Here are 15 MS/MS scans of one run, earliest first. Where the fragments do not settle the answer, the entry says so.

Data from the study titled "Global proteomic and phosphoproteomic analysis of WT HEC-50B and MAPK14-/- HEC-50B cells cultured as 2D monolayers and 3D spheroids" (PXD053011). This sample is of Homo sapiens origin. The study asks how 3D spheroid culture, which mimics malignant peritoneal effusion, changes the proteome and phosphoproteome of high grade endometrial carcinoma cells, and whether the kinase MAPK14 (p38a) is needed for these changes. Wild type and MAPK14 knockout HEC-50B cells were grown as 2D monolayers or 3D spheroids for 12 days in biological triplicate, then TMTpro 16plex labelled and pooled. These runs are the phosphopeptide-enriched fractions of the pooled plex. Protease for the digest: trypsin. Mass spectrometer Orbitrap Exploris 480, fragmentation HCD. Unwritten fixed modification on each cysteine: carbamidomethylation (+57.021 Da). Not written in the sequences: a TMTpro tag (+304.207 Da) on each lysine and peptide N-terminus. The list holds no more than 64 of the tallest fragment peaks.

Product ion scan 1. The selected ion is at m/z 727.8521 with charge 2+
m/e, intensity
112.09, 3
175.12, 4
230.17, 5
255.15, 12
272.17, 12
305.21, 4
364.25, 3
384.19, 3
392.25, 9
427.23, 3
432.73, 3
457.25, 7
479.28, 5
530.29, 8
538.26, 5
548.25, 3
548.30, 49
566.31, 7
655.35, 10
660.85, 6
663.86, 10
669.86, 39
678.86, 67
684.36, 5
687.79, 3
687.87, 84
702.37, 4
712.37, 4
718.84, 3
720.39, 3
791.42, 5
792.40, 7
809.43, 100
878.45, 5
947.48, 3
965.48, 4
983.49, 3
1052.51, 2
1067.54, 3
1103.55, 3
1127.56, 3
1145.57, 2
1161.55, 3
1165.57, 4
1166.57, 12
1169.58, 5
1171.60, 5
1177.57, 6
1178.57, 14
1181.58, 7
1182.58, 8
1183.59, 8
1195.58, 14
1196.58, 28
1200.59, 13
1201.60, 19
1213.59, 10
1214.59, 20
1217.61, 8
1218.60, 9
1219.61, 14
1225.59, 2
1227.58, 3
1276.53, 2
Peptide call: SSS(+79.97)PGPTGQPR
Confidence: almost certain
Molecular formula: C51[13C]7H97N16[15N]2O23P
Calculated mass: 1453.6887 Da
Protein: Solute carrier family 25 member 3 (SLC25A3, Q00325)
Protein positions: 31-41
Taxon: Homo sapiens
Order taken from the database: P6-T7, G8-Q9
Peak labels: 112.09 = imm R-NH3, 175.12 = y(1), 255.15 = y(2)-NH3, 272.17 = y(2), 305.21 = whole tag, 364.25 = a(1), 384.19 = internal-PTGQ, 392.25 = b(1), 457.25 = y(4), 479.28 = b(2), 538.26 = internal-PGPTGQ, 548.30 = b(3)-H3PO4, 655.35 = y(6), 678.86 = precursor-H3PO4^2, 702.37 = b(5)-H3PO4, 712.37 = y(7), 718.84 = precursor-H2O^2, 791.42 = y(8)-H2O, 792.40 = y(8)-NH3, 809.43 = y(8), 878.45 = y(9)-H3PO4, 965.48 = y(10)-H3PO4

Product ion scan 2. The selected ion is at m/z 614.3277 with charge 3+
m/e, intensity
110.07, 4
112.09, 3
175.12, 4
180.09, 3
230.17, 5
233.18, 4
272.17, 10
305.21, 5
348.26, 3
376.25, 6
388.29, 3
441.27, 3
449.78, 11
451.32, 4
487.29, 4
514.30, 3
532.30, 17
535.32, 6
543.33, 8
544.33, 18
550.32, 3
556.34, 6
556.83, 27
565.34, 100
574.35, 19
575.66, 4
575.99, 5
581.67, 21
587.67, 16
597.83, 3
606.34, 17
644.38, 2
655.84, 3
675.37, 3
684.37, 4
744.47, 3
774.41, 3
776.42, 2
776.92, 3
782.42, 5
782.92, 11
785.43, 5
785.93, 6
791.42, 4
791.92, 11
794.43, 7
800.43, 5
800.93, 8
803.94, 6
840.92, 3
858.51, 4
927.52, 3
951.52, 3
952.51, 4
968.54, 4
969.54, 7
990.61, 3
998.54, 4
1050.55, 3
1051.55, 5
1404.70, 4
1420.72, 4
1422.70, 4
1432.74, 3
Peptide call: ASS(+79.97)PSEHGPRK
Confidence: more likely than not
Runners-up: AS(+79.97)SPSEHGPRK - less likely; ASSPS(+79.97)EHGPRK - less likely
The site of the modification is ambiguous.
Protein: Three-prime repair exonuclease 1 (TREX1, Q9NSU2)
Protein positions: 165-175
Taxon: Homo sapiens
Peak labels for the first candidate: 110.07 = imm H, 112.09 = imm R-NH3, 305.21 = whole tag, 348.26 = a(1), 376.25 = b(1), 441.27 = y(5)-NH3^2, 449.78 = y(5)^2, 451.32 = y(1), 514.30 = y(6)^2, 532.30 = b(3)-H3PO4, 581.67 = precursor-H3PO4^3, 597.83 = y(8)-NH3^2, 606.34 = y(8)^2, 684.37 = y(10)-H3PO4^2, 744.47 = y(4)-NH3

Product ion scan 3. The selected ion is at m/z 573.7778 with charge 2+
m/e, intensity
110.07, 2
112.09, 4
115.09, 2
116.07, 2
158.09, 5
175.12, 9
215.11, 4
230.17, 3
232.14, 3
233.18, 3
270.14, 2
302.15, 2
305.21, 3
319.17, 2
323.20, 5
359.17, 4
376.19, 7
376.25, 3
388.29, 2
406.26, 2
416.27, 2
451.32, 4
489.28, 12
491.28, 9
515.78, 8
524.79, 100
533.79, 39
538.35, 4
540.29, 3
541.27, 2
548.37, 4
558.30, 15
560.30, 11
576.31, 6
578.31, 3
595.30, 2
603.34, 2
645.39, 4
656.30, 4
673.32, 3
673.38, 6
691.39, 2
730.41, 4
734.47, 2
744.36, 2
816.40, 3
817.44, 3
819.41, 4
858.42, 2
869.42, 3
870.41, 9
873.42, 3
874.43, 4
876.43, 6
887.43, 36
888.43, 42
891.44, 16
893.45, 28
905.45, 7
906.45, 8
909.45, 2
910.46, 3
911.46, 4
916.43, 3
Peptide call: ADS(+79.97)IGSGR
Confidence: almost certain
Molecular formula: C37[13C]7H77N12[15N]2O19P
Calculated mass: 1145.5403 Da
Protein: Arf-GAP with GTPase, ANK repeat and PH domain-containing protein 1 (AGAP1, Q9UPQ3)
Protein positions: 337-344
Taxon: Homo sapiens
Order taken from the database: none
Peak labels: 112.09 = imm R-NH3, 158.09 = y(1)-NH3, 175.12 = y(1), 215.11 = y(2)-NH3, 232.14 = y(2), 302.15 = y(3)-NH3, 305.21 = whole tag, 319.17 = y(3), 359.17 = y(4)-NH3, 376.19 = y(4), 376.25 = b(1), 489.28 = y(5), 491.28 = b(2), 524.79 = precursor-H3PO4^2, 558.30 = y(6)-H3PO4, 560.30 = b(3)-H3PO4, 673.32 = y(7)-H3PO4, 673.38 = b(4)-H3PO4, 730.41 = b(5)-H3PO4, 817.44 = b(6)-H3PO4

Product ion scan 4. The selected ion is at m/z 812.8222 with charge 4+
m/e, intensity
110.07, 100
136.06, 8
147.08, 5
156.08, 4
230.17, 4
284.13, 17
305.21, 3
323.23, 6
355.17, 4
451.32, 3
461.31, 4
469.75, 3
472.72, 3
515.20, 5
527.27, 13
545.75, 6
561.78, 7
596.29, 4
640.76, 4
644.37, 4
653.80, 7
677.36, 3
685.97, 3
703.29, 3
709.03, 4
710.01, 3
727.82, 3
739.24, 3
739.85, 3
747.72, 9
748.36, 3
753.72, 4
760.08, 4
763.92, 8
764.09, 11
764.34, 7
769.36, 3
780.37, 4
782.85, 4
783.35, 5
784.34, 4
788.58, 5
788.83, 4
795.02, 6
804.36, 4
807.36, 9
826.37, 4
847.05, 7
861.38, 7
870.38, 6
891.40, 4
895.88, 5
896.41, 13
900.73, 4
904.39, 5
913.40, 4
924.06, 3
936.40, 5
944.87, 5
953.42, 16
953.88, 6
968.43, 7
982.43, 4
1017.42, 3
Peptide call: REAYNDS(+79.97)SDEESSS(+79.97)HHGPGVQCAHQ
Confidence: less likely
Runners-up: REAYNDS(+79.97)SDEESS(+79.97)SHHGPGVQCAHQ - less likely; REAYNDS(+79.97)SDEES(+79.97)SSHHGPGVQCAHQ - less likely; REAYNDS(+79.97)S(+79.97)DEESSSHHGPGVQCAHQ - less likely
The site of the modification is ambiguous.
Peak labels for the first candidate: 110.07 = imm H, 147.08 = y(1), 284.13 = y(2), 305.21 = whole tag, 355.17 = y(3), 461.31 = b(1), 469.75 = b(5)^2, 515.20 = y(4), 527.27 = b(6)^2, 545.75 = y(10)^2, 561.78 = b(7)-H3PO4^2, 644.37 = b(3)-NH3, 896.41 = y(8), 936.40 = y(9)-NH3, 953.42 = y(9)

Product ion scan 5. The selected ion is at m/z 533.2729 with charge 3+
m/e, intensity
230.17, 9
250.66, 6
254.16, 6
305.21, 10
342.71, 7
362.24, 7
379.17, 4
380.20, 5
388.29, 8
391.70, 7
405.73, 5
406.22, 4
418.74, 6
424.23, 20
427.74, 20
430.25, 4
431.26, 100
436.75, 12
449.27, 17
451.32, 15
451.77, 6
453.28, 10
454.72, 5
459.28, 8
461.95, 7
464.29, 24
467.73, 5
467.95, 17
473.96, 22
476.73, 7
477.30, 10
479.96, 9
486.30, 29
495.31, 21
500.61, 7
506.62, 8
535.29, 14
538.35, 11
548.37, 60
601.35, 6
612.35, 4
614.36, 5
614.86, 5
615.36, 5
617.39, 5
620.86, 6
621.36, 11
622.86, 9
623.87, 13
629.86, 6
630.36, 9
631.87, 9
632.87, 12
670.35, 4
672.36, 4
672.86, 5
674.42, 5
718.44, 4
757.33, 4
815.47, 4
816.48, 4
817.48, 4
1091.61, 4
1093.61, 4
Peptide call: GS(+79.97)PRTS(+79.97)PK
Confidence: highly likely
Runners-up: GS(+79.97)PRT(+79.97)SPK - less likely
The site of the modification is ambiguous.
Molecular formula: C50[13C]14H112N14[15N]4O24P2
Calculated mass: 1596.7923 Da
Protein: Enhancer of mRNA-decapping protein 4 (EDC4, Q6P2E9)
Protein positions: 913-920
Taxon: Homo sapiens
Order taken from the database: P3-R4, T5-S6
Peak labels for the first candidate: 305.21 = whole tag, 342.71 = b(4)-H3PO4^2, 362.24 = b(1), 391.70 = b(4)^2, 431.26 = b(2)-H3PO4, 451.32 = y(1), 476.73 = b(6)-H3PO4^2, 486.30 = y(6)-H3PO4^2, 500.61 = precursor-H3PO4^3, 535.29 = y(6)^2, 548.37 = y(2), 617.39 = y(3)-H3PO4, 718.44 = y(4)-H3PO4

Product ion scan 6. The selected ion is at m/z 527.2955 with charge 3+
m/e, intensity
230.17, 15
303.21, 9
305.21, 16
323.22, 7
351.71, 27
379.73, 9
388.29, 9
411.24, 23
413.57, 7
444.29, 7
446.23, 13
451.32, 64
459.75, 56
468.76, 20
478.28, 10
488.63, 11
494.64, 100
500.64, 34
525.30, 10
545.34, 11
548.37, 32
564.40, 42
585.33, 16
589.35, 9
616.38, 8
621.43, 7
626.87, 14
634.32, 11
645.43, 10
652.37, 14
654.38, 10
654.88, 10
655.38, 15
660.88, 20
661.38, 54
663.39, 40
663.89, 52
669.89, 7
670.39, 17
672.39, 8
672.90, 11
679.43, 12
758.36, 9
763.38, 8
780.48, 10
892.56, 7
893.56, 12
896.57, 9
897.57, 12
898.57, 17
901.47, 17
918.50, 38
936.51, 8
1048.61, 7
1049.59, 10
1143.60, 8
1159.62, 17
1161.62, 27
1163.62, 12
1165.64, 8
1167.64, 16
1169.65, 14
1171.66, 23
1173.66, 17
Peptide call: RTAS(+79.97)TDLK
Confidence: almost certain
Molecular formula: C52[13C]14H117N14[15N]4O23P
Calculated mass: 1578.8628 Da
Protein: Rab11 family-interacting protein 1 (RAB11FIP1, Q6WKZ4)
Protein positions: 277-284
Taxon: Homo sapiens
Order taken from the database: R1-S4
Peak labels: 305.21 = whole tag, 351.71 = b(4)-H3PO4^2, 451.32 = y(1), 459.75 = b(6)-H3PO4^2, 494.64 = precursor-H3PO4^3, 545.34 = b(2)-NH3, 564.40 = y(2), 616.38 = b(3)-NH3, 679.43 = y(3), 780.48 = y(4), 918.50 = b(6)-H3PO4

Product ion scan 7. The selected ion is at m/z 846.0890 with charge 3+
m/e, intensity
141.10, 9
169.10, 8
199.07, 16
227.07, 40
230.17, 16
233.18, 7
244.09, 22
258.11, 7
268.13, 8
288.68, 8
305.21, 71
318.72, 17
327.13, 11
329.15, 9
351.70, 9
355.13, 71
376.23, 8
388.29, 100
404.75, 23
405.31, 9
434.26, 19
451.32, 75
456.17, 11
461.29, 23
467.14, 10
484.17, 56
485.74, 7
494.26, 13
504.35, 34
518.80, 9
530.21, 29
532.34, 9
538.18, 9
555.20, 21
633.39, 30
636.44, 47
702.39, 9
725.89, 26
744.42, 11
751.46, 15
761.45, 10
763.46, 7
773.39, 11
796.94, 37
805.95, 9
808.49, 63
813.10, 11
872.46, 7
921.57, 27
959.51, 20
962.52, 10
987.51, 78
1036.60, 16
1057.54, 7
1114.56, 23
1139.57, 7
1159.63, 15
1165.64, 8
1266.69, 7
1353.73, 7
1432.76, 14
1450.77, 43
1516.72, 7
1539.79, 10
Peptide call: RNGSPT(+79.97)PAGSLGGGAVATAGGPGSR
Confidence: about even
Runners-up: RNGS(+79.97)PTPAGSLGGGAVATAGGPGSR - less likely
The site of the modification is ambiguous.
Peak labels for the first candidate: 305.21 = whole tag, 351.70 = b(4)-NH3^2, 702.39 = b(4)-NH3, 773.39 = y(9), 872.46 = y(10), 1057.54 = y(13), 1114.56 = y(14), 1539.79 = y(19)

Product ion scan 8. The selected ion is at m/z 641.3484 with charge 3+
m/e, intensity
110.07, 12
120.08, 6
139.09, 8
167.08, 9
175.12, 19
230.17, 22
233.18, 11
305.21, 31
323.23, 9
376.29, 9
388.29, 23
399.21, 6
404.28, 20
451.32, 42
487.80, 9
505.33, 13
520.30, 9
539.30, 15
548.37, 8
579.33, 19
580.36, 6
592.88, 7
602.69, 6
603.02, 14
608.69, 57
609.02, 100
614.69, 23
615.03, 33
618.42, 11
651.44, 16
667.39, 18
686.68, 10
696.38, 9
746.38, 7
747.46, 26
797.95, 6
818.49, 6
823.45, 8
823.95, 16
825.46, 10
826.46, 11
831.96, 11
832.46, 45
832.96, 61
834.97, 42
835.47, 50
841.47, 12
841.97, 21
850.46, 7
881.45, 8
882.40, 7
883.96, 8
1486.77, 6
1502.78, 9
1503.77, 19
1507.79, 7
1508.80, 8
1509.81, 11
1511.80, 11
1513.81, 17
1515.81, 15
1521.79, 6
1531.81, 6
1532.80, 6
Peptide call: VTLEARNS(+79.97)SEK
Confidence: almost certain
Molecular formula: C66[13C]14H139N18[15N]4O29P
Calculated mass: 1921.0167 Da
Protein: Coilin (COIL, P38432)
Protein positions: 264-274
Taxon: Homo sapiens
Order taken from the database: N7-S8
Peak labels: 305.21 = whole tag, 376.29 = a(1), 404.28 = b(1), 451.32 = y(1), 487.80 = b(6)^2, 505.33 = b(2), 539.30 = y(7)-H3PO4^2, 579.33 = b(8)-H3PO4^2, 580.36 = y(2), 608.69 = precursor-H3PO4^3, 609.02 = precursor-H3PO4^3 iso1, 618.42 = b(3), 667.39 = y(3), 747.46 = b(4), 818.49 = b(5), 850.46 = y(5)-H3PO4

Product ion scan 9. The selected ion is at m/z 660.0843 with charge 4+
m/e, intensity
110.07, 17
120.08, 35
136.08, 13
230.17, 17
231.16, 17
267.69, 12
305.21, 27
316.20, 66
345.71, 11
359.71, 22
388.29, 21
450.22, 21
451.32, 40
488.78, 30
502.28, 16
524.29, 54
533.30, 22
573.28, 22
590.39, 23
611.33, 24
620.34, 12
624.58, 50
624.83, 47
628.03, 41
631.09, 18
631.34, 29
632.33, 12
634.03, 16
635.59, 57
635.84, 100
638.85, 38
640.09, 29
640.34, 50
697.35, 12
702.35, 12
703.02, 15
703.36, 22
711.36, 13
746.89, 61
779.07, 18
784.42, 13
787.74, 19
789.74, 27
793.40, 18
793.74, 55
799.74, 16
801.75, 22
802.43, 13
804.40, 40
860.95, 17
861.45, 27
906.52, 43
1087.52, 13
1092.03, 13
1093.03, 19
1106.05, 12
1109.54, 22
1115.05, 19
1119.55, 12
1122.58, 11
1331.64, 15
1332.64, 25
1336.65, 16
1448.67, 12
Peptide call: RTS(+79.97)STLDSEGTFNSYRK
Confidence: more likely than not
Runners-up: RT(+79.97)SSTLDSEGTFNSYRK - less likely
The site of the modification is ambiguous.
Protein: TBC1 domain family member 5 (TBC1D5, Q92609)
Protein positions: 41-57
Taxon: Homo sapiens
Peak labels for the first candidate: 120.08 = imm F, 136.08 = imm Y, 231.16 = b(1)^2, 305.21 = whole tag, 316.20 = b(3)-H3PO4^2, 359.71 = b(4)-H3PO4^2, 450.22 = b(5)-H2O^2, 451.32 = y(1), 524.29 = b(7)-H3PO4^2, 573.28 = b(7)^2, 590.39 = y(2)-NH3, 632.33 = b(9)-H3PO4^2, 635.59 = precursor-H3PO4^4, 635.84 = precursor-H3PO4^4 iso1, 638.85 = y(8)^2, 746.89 = y(10)^2, 804.40 = y(11)^2, 860.95 = y(12)^2, 861.45 = y(12)^2 iso1

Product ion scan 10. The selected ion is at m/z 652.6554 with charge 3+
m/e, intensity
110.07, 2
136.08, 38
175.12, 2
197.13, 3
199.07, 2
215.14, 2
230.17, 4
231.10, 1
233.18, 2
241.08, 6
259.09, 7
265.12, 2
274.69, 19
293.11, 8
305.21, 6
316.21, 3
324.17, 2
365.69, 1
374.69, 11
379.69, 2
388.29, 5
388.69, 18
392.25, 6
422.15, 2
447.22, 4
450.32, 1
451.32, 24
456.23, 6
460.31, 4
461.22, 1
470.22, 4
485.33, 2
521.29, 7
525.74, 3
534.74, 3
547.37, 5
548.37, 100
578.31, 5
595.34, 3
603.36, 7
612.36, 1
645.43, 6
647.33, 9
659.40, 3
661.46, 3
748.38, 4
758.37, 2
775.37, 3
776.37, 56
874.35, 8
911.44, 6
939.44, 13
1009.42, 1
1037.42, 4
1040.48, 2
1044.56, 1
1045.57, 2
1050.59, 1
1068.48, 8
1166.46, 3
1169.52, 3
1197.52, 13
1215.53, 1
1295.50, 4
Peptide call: SEGS(+79.97)EYEEIPK
Confidence: almost certain
Molecular formula: C70[13C]14H133N14[15N]4O32P
Calculated mass: 1954.9422 Da
Order taken from the database: S4-E5
Peak labels: 136.08 = imm Y, 231.10 = internal-EE-CO, 241.08 = internal-EE-H2O, 259.09 = internal-EE, 265.12 = internal-EY-CO, 274.69 = y(2)^2, 293.11 = internal-EY, 305.21 = whole tag, 392.25 = b(1), 422.15 = internal-EYE, 451.32 = y(1), 521.29 = b(2), 548.37 = y(2), 578.31 = b(3), 647.33 = b(4)-H3PO4, 661.46 = y(3), 776.37 = b(5)-H3PO4, 874.35 = b(5), 939.44 = b(6)-H3PO4, 1009.42 = a(6), 1037.42 = b(6), 1068.48 = b(7)-H3PO4, 1166.46 = b(7), 1197.52 = b(8)-H3PO4, 1295.50 = b(8)

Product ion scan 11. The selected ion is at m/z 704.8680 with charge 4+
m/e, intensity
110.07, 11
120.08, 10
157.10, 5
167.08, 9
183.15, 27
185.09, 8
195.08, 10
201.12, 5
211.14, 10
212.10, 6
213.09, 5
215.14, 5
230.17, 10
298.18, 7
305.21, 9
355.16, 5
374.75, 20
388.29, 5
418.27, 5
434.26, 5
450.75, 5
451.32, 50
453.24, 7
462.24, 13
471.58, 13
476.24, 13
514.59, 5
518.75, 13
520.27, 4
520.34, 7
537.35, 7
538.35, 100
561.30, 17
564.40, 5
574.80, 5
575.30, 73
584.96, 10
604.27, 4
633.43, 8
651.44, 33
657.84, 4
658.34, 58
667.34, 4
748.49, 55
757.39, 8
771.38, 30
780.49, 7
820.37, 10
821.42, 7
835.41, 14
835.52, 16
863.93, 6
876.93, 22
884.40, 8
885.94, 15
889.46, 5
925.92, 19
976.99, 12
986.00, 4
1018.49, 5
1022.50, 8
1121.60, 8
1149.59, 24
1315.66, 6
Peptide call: EAERDMLPS(+79.97)PEQTLSPLSK
Confidence: almost certain
Molecular formula: C106[13C]14H201N26[15N]4O42PS
Calculated mass: 2815.4324 Da
Protein: Cordon-bleu protein-like 1 (COBLL1, Q53SF7)
Protein positions: 903-921
Taxon: Homo sapiens
Order taken from the database: E3-D5, P8-E11, T13-L14
Peak labels: 157.10 = internal-SP-CO, 167.08 = internal-SP-H2O, 183.15 = internal-LP-CO, 185.09 = internal-SP, 201.12 = internal-LS, 211.14 = internal-LP, 215.14 = internal-TL, 298.18 = internal-LSP, 305.21 = whole tag, 355.16 = internal-PEQ, 374.75 = y(4)^2, 418.27 = y(5)^2, 434.26 = b(1), 451.32 = y(1), 453.24 = b(5)^2, 518.75 = b(6)^2, 520.34 = y(2)-H2O, 538.35 = y(2), 575.30 = b(7)^2, 633.43 = y(3)-H2O, 651.44 = y(3), 658.34 = b(9)-H3PO4^2, 748.49 = y(4), 771.38 = y(17)^3, 820.37 = b(11)^2, 835.41 = b(12)-H3PO4^2, 835.52 = y(5), 884.40 = b(12)^2, 885.94 = b(13)-H3PO4^2, 925.92 = b(13)-H2O^2, 986.00 = b(15)-H3PO4^2, 1018.49 = b(6)-H2O, 1121.60 = a(7), 1149.59 = b(7), 1315.66 = b(9)-H3PO4

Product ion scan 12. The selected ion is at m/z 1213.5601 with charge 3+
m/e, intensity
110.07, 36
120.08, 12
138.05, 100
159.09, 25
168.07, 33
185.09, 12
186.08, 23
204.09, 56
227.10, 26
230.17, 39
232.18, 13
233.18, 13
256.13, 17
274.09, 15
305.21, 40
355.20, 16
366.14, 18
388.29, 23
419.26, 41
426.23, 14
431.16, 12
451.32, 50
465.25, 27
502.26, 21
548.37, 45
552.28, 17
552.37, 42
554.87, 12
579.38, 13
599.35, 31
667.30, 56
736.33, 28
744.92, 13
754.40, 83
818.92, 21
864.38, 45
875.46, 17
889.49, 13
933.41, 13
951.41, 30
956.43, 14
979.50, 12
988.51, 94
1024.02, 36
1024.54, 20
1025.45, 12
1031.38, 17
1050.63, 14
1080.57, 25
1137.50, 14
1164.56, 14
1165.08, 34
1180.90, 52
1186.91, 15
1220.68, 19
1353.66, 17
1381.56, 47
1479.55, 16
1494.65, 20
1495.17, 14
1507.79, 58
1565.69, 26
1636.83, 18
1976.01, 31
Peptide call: CSDS(+79.97)QSWEDIAPEIEPCAENRLDTK
Confidence: highly likely
Molecular formula: C137[13C]14H239N36[15N]4O57PS2
Calculated mass: 3637.6563 Da
Protein: TP53-binding protein 1 (TP53BP1, Q12888)
Protein positions: 781-805
Taxon: Homo sapiens
Order taken from the database: S4-D9, P12-E13, P16-E19, N20-D23
Peak labels: 159.09 = imm W, 227.10 = internal-PE, 305.21 = whole tag, 431.16 = internal-WED, 451.32 = y(1), 465.25 = b(1), 552.28 = b(2), 552.37 = y(2), 667.30 = b(3), 736.33 = b(4)-H3PO4, 754.40 = y(10)^2, 818.92 = y(11)^2, 864.38 = b(5)-H3PO4, 875.46 = y(12)^2, 951.41 = b(6)-H3PO4, 979.50 = y(14)-H2O^2, 988.51 = y(14)^2, 1024.02 = y(15)^2, 1031.38 = b(6)-H2O, 1050.63 = y(6), 1080.57 = y(16)^2, 1137.50 = b(7)-H3PO4, 1180.90 = precursor-H3PO4^3, 1381.56 = b(9)-H3PO4, 1479.55 = b(9), 1494.65 = b(10)-H3PO4, 1495.17 = b(23)-H3PO4^2, 1507.79 = y(10), 1565.69 = b(11)-H3PO4, 1636.83 = y(11), 1976.01 = y(14)

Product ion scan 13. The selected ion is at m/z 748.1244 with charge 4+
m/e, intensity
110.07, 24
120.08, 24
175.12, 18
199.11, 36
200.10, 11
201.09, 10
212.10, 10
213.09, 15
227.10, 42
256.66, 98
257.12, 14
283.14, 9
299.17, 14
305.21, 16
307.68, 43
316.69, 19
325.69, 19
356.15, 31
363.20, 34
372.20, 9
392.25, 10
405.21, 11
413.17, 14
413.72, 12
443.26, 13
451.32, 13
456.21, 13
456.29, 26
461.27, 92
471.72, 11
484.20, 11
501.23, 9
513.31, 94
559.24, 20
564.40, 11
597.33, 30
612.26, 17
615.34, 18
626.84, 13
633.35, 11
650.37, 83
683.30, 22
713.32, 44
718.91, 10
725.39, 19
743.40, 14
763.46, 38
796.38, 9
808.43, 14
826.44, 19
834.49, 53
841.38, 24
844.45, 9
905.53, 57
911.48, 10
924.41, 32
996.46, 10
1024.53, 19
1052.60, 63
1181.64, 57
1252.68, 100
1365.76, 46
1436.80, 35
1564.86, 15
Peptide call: SS(+79.97)PGQTPEEGAQALAEFAALHGPALR
Confidence: almost certain
Molecular formula: C121[13C]7H203N34[15N]2O44P
Calculated mass: 2988.4667 Da
Protein: Tubulin--tyrosine ligase-like protein 12 (TTLL12, Q14166)
Protein positions: 15-40
Taxon: Homo sapiens
Order taken from the database: P3-G4, P7-E8, E9-A11, P23-L25
Peak labels: 110.07 = imm H, 120.08 = imm F, 175.12 = y(1), 199.11 = internal-TP, 200.10 = internal-AQ, 201.09 = internal-AE, 227.10 = internal-PE, 257.12 = internal-GAQ, 283.14 = internal-PGQ, 305.21 = whole tag, 325.69 = y(6)^2, 356.15 = internal-PEE, 392.25 = b(1), 413.17 = internal-PEEG, 456.21 = internal-QTPE, 456.29 = y(4), 461.27 = b(2)-H3PO4, 484.20 = internal-PEEGA, 513.31 = y(5), 559.24 = b(2), 612.26 = internal-PEEGAQ, 615.34 = b(4)-H3PO4, 626.84 = y(12)^2, 633.35 = y(6)-NH3, 650.37 = y(6), 713.32 = b(4), 718.91 = y(14)^2, 743.40 = b(5)-H3PO4, 763.46 = y(7), 834.49 = y(8), 841.38 = b(5), 844.45 = b(6)-H3PO4, 905.53 = y(9), 911.48 = y(18)^2, 924.41 = b(6)-H2O, 1024.53 = y(20)^2, 1052.60 = y(10), 1181.64 = y(11), 1252.68 = y(12), 1365.76 = y(13), 1436.80 = y(14), 1564.86 = y(15)

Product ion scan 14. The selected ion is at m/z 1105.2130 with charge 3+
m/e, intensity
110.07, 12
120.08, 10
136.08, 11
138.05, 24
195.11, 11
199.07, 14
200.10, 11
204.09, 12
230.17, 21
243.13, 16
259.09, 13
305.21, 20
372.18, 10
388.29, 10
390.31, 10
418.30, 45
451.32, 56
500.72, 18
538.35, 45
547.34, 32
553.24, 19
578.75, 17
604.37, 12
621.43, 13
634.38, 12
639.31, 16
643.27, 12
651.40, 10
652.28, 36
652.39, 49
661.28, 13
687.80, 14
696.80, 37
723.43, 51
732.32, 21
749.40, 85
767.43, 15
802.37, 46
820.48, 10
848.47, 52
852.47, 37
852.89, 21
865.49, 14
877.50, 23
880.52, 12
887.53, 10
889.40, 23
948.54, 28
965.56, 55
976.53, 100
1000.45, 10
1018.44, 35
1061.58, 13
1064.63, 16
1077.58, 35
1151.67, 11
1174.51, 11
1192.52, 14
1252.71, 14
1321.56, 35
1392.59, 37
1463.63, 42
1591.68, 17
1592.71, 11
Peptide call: CSSYSESSEAAQLEEVTSVLEANSK
Confidence: almost certain
Molecular formula: C126[13C]14H227N31[15N]4O54S
Calculated mass: 3312.6164 Da
Protein: Wings apart-like protein homolog (WAPL, Q7Z5K2)
Protein positions: 94-118
Taxon: Homo sapiens
Order taken from the database: C1-S3, L13-V16
Peak labels: 136.08 = imm Y, 200.10 = internal-AQ, 243.13 = internal-LE, 259.09 = internal-EE, 305.21 = whole tag, 372.18 = internal-LEE, 451.32 = y(1), 538.35 = y(2), 634.38 = y(3)-H2O, 639.31 = b(3), 652.39 = y(3), 723.43 = y(4), 802.37 = b(4), 852.47 = y(5), 889.40 = b(5), 948.54 = y(6)-NH3, 965.56 = y(6), 1000.45 = b(6)-H2O, 1018.44 = b(6), 1064.63 = y(7), 1151.67 = y(8), 1174.51 = b(8)-H2O, 1192.52 = b(8), 1252.71 = y(9), 1321.56 = b(9), 1392.59 = b(10), 1463.63 = b(11), 1591.68 = b(12)

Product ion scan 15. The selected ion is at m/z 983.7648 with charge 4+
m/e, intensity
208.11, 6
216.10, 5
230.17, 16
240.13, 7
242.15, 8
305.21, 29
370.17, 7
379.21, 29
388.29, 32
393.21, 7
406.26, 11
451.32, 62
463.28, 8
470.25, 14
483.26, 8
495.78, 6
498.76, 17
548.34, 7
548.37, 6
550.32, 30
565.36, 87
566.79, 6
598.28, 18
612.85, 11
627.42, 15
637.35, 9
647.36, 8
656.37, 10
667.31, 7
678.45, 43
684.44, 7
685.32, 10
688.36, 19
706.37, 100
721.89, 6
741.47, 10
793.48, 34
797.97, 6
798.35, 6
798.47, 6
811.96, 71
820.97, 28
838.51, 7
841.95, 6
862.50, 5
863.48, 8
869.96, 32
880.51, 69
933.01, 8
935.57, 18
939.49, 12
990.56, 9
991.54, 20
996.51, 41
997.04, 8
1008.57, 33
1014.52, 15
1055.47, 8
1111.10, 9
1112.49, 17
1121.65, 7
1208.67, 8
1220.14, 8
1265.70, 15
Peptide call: TGSSS(+79.97)PPGGPPKPGSQLDSMLGSLQSDLNK
Confidence: almost certain
Molecular formula: C147[13C]21H279N38[15N]6O58PS
Calculated mass: 3931.0220 Da
Protein: Paxillin (PXN, P49023)
Protein positions: 318-347
Taxon: Homo sapiens
Order taken from the database: S5-G8, P10-K12, P13-L21
Peak labels: 216.10 = internal-SQ, 242.15 = internal-QL, 305.21 = whole tag, 370.17 = internal-PGSQ, 406.26 = b(1), 451.32 = y(1), 463.28 = b(2), 483.26 = internal-PGSQL, 495.78 = y(6)-H2O^2, 548.34 = y(2)-NH3, 550.32 = b(3), 565.36 = y(2), 598.28 = internal-PGSQLD, 627.42 = internal-PPK, 637.35 = b(4), 678.45 = y(3), 684.44 = internal-GPPK, 706.37 = b(5)-H3PO4, 793.48 = y(4), 820.97 = b(12)-H3PO4^2, 838.51 = internal-PGGPPK, 862.50 = y(5)-H2O, 863.48 = y(5)-NH3, 869.96 = b(12)^2, 880.51 = y(5), 990.56 = y(6)-H2O, 991.54 = y(6)-NH3, 1008.57 = y(6), 1014.52 = b(9)-H3PO4, 1055.47 = b(8), 1112.49 = b(9), 1121.65 = y(7), 1208.67 = y(8), 1265.70 = y(9)